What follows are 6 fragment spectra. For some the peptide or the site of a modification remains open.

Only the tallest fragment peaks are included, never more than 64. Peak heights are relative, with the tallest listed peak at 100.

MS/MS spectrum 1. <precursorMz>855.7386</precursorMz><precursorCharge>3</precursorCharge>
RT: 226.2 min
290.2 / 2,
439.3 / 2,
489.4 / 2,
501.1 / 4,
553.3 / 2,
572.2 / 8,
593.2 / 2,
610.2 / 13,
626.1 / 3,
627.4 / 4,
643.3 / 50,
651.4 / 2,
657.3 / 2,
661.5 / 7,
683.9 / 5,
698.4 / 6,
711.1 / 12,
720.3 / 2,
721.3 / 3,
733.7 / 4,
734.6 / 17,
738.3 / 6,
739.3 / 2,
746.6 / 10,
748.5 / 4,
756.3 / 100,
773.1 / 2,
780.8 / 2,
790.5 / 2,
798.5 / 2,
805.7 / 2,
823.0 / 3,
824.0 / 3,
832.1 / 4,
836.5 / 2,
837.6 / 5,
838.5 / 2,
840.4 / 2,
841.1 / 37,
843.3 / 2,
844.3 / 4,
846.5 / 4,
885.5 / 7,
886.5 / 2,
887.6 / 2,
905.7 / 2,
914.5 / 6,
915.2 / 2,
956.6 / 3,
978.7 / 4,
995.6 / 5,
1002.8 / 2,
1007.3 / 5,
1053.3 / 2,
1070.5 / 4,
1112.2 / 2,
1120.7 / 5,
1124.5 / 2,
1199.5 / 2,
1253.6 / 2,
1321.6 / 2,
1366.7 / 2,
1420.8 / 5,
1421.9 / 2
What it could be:
#1 [+229.1629]-NQPEPTVEEIENAFQGNLC[+47.9847]R	tentative, 40%
What each peak is: y5+ 610.2, b10++ 683.9, b4+ 698.4, y6+ 738.3, b11++ 748.5, b13-H2O++ 832.1, b13++ 841.1, y7+ 885.5, y7+ isotope 886.5, b14++ 914.5, y8+ 956.6, b7+ 995.6, y9+ 1070.5, b18++ 1120.7, y10+ 1199.5, b9+ 1253.6, b10+ 1366.7

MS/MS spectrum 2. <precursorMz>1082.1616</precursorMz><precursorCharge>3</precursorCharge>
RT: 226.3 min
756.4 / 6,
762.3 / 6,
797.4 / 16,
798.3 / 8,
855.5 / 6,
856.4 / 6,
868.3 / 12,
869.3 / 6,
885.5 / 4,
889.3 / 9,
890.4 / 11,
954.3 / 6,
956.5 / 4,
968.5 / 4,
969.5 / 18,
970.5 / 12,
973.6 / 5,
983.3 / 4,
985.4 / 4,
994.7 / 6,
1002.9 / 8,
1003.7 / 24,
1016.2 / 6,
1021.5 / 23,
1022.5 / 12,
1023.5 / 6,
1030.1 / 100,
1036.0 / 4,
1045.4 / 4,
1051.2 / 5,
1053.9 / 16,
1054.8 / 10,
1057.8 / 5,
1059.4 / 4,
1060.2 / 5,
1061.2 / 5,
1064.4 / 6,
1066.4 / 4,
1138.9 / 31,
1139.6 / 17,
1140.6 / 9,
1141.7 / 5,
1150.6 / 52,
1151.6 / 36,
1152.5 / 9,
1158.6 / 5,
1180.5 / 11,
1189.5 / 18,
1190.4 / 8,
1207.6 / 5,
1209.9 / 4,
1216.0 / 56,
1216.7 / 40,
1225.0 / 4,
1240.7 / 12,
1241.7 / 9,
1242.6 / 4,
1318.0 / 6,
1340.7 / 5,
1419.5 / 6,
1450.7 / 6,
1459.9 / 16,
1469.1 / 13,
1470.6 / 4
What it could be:
#1 [+229.1629]-GSTSEAQMEPSLDDVEVTGLTAGEDSVQY	fairly confident, 90%
PTMs: a TMT 6/10/11-plex tag on the N-terminus; Elemental formula: C132[13C]4H215N32[15N]O56S; Mass error: -5.7 ppm; Matched intensity: 49%
What each peak is: b6+ 762.3, y7+ 797.4, y7+ isotope 798.3, y8+ 868.3, y8+ isotope 869.3, b15++ 889.3, b7+ 890.4, y9+ 969.5, y9+ isotope 970.5, b8+ 1021.5, b8+ isotope 1022.5, b18++ 1053.9, b20++ 1138.9, y11+ 1139.6, y11+ isotope 1140.6, b9+ 1150.6, b9+ isotope 1151.6, b21++ 1189.5, b22-H2O++ 1216.0, y12+ 1240.7, y12+ isotope 1241.7

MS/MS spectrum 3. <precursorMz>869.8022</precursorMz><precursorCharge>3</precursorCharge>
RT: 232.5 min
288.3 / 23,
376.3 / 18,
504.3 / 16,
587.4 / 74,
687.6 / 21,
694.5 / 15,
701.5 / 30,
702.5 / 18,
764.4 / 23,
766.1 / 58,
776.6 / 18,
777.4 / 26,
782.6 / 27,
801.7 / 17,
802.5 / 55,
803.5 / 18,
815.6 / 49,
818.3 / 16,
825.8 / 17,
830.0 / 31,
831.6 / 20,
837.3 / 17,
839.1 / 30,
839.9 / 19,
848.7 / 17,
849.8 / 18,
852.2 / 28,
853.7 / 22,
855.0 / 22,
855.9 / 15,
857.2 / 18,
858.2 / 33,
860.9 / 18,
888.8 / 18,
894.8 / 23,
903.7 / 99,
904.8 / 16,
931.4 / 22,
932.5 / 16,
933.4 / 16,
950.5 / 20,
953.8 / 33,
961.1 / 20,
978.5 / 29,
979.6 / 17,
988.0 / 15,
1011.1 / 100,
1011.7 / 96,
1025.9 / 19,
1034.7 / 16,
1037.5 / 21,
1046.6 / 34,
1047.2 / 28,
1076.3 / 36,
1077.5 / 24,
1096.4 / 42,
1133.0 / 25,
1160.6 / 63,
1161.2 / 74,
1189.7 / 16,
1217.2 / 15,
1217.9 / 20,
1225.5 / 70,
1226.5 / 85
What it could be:
#1 [+229.1629]-NITEDELK[+229.1629]EVFEDAVEIR	confident, 99%
PTMs: a TMT 6/10/11-plex tag on the N-terminus and a TMT 6/10/11-plex tag on K8; Elemental formula: C109[13C]8H189N25[15N]2O39; Mass error: +0.1 ppm; Matched intensity: 50%
What each peak is: y2+ 288.3, y5+ 587.4, b4+ 687.6, b8++ 701.5, b9++ 766.1, y11++ 782.6, b5+ 802.5, b5+ isotope 803.5, b10++ 815.6, y7+ 831.6, y12++ 839.1, y13++ 903.7, b6+ 931.4, b6+ isotope 932.5, b12++ 953.8, y14++ 961.1, y8+ 978.5, y8+ isotope 979.6, b13++ 1011.1, y15++ 1025.9, b14-H2O++ 1037.5, b14++ 1046.6, y16++ 1076.3, b15++ 1096.4, y17++ 1133.0, b16++ 1160.6, b17++ 1217.2

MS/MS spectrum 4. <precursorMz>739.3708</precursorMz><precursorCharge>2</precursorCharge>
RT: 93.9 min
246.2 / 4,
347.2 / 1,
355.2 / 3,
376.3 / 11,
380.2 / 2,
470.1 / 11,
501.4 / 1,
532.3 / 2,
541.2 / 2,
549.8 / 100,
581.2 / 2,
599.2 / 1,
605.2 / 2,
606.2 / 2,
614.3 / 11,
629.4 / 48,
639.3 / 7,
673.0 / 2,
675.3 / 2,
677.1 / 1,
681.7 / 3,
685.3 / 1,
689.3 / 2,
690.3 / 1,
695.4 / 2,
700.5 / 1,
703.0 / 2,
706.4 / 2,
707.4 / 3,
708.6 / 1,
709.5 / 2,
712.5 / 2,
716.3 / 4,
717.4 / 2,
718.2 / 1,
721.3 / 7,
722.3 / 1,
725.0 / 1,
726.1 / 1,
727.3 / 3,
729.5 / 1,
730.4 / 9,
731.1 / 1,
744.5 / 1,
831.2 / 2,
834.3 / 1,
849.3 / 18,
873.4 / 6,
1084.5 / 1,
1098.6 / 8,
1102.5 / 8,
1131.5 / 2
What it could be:
#1 SYEPQEDPGVK[+229.1629]	confident, 99%
PTMs: a TMT 6/10/11-plex tag on K11; Elemental formula: C62[13C]4H101N14[15N]O23; Mass error: -1.9 ppm; Matched intensity: 73%
What each peak is: y1+ 376.3, y8++ 549.8, b5+ 605.2, y9++ 614.3, y4+ 629.4, b6-H2O+ 716.3, b6-H2O+ isotope 717.4, precursor-H2O++ 730.4, b7-H2O+ 831.2, b7+ 849.3, y6+ 873.4, y8+ 1098.6, b10+ 1102.5

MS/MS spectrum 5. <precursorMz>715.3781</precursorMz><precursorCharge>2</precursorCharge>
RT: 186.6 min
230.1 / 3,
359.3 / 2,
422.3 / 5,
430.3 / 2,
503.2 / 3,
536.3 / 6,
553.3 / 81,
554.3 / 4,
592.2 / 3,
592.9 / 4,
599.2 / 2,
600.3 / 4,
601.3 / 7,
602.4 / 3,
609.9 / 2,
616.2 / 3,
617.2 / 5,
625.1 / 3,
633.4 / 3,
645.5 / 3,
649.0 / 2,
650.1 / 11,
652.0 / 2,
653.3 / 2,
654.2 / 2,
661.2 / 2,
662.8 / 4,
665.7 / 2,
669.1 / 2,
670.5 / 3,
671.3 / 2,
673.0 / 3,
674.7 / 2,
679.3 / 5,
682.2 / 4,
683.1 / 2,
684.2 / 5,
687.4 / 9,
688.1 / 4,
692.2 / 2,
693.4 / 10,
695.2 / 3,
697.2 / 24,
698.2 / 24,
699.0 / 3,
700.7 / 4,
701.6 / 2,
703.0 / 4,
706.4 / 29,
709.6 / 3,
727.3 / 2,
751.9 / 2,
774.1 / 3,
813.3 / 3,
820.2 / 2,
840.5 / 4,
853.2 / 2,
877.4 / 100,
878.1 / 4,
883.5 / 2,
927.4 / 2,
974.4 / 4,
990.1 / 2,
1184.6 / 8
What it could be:
#1 [+229.1629]-SGENPYPPLNL	confident, 99%
PTMs: a TMT 6/10/11-plex tag on the N-terminus; Elemental formula: C62[13C]4H101N14[15N]O20; Mass error: -2.5 ppm; Matched intensity: 59%
What each peak is: y3+ 359.3, b3+ 503.2, y5-NH3+ 536.3, y5+ 553.3, y5+ isotope 554.3, b4-NH3+ 600.3, b4+ 617.2, b5-NH3+ 697.2, precursor-H2O++ 706.4, y7+ 813.3, b6+ 877.4, y8+ 927.4, b7+ 974.4, b9+ 1184.6

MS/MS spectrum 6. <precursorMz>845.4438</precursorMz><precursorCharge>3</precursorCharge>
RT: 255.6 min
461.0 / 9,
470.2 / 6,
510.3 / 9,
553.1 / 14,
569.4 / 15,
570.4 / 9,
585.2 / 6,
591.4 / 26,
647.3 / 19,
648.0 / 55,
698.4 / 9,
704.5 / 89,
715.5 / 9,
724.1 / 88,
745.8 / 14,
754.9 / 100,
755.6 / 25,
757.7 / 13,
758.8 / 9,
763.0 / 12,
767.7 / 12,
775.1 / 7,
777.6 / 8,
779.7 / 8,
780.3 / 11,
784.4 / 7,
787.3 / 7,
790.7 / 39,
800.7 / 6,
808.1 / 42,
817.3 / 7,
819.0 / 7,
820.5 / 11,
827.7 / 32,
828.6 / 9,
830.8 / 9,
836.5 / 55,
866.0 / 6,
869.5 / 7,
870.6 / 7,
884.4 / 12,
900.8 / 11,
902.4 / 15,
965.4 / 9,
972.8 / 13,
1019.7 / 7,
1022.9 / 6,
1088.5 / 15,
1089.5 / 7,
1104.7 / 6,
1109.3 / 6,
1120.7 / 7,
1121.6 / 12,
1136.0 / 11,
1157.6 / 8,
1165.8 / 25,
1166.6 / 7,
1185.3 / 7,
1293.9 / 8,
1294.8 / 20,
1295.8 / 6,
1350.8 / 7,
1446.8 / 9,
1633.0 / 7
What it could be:
#1 [+229.1629]-VLSFDTLVDNISVDPVTGDLW	fairly confident, 90%
PTMs: a TMT 6/10/11-plex tag on the N-terminus; Elemental formula: C113[13C]4H181N24[15N]O37; Mass error: -2.3 ppm; Matched intensity: 28%
What each peak is: y5+ 591.4, b11++ 724.1, b12++ 767.7, y7+ 787.3, b13-H2O++ 808.1, b13++ 817.3, y8-H2O+ 884.4, y8+ 902.4, b16++ 972.8, b17++ 1022.9, y10+ 1088.5, y10+ isotope 1089.5, b8+ 1104.7, b19++ 1109.3, b20++ 1165.8, b11+ 1446.8, b13+ 1633.0

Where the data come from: The analysed material came from Rattus norvegicus. The sample: strain: Han Wistar (RjHan:WI); time: 12 weeks on diet; diet: CDAA and CSAA animals mixed in one TMT plex. Enzyme: trypsin. The instrument was Orbitrap Fusion Lumos, and the fragmentation method was CID. MS2 resolution: low (0.5 m/z tolerance).